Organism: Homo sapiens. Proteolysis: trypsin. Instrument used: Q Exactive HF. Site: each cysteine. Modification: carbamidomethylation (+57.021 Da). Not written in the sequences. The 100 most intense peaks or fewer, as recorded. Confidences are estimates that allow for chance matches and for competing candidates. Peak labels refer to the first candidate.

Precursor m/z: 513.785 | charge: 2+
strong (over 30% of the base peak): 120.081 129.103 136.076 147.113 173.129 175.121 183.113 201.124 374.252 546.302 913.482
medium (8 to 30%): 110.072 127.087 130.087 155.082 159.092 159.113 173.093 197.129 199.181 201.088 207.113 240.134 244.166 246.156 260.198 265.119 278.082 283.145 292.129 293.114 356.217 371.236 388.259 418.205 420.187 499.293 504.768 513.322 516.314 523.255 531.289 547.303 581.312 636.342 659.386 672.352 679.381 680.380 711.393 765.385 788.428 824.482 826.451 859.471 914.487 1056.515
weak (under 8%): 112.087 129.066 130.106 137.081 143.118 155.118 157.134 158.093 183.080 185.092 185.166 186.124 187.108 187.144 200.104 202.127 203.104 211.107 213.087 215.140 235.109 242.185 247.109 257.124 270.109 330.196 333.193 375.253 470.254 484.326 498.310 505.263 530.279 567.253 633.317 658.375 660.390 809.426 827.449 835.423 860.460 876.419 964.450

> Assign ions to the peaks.
147.11: y1 +K; 260.20: y2 +I; 388.26: y3 +Q; 516.31: y4 +Q; 679.38: y5 +Y; 826.45: y6 +F; 913.48: y7 +S; 201.12: b2 +IS; 129.10: y1-H2O; 130.09: y1-NH3; 242.19: y2-H2O; 371.24: y3-NH3; 499.29: y4-NH3; 809.43: y6-NH3; 183.11: b2-H2O; 173.13: a2; 420.19: internal YQQ; 120.08: immonium F; 136.08: immonium Y; 130.11: y1-H2O M+1; 137.08: immonium Y M+1; 202.13: b2 M+1; 680.38: y5 M+1; 827.45: y6 M+1; 914.49: y7 M+1

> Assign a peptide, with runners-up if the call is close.
ISFYQQIK [99%]

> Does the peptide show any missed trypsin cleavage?
No.

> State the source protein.
Nesprin-2 (SYNE2, Q8WXH0), residues 4878 to 4885.

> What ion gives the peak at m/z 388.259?
Identity of m/z 388.259: y3 - the last 3 residues (QIK), charge 1+.